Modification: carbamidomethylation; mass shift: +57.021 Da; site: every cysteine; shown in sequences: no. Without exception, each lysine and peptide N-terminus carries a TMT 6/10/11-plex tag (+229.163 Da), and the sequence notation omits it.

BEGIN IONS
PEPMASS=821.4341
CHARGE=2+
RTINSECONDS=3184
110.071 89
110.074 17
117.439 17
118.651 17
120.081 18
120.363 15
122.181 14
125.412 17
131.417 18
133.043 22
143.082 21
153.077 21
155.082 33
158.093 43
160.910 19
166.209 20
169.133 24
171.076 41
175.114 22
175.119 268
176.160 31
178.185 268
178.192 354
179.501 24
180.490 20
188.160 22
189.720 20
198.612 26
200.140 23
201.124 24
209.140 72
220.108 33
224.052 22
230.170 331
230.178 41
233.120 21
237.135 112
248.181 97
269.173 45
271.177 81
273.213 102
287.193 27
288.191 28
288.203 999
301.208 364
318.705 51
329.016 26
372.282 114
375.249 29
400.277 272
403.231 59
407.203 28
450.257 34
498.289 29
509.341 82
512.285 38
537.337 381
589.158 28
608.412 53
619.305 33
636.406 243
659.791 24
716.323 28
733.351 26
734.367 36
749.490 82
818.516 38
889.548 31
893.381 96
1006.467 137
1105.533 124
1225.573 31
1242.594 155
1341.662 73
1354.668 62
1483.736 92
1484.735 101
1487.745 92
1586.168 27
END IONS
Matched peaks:
175.119  y1 +R
288.203  y2 +I
403.231  y3 +D
619.305  y5 +SE
733.351  y6 +N
893.381  y7 +C
1006.467  y8 +L
1105.533  y9 +V
1242.594  y10 +H
1341.662  y11 +V
301.208  b1 +A
400.277  b2 +V
537.337  b3 +H
636.406  b4 +V
749.490  b5 +L
512.285  b7++ +CN
1354.668  b10 +SED
158.093  y1-NH3
271.177  y2-NH3
716.323  y6-NH3
1225.573  y10-NH3
273.213  a1
372.282  a2
509.341  a3
608.412  a4
209.140  int. VH-CO
237.135  int. VH
110.071  imm H
133.043  imm C(cam)
230.170  intact tag
Rank 1: AVHVLCNSEDIR (almost certain)
Mods: only the fixed ones | Molecular formula: C66[13C]4H117N20[15N]O22S | Calculated mass: 1640.8507 Da | Protein's organism: Homo sapiens | Observed mass: 1640.854 Da | Specificity: one end was not made by the enzyme | Residues whose order the peaks leave open: S8-E9

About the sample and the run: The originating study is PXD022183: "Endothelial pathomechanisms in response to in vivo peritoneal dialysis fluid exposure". The sample comes from Homo sapiens. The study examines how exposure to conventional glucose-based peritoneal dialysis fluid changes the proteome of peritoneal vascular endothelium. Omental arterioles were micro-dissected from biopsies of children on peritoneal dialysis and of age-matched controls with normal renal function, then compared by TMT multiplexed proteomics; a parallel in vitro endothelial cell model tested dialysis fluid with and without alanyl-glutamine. The proteins underwent trypsin digestion. Run on Q Exactive, fragmented with HCD.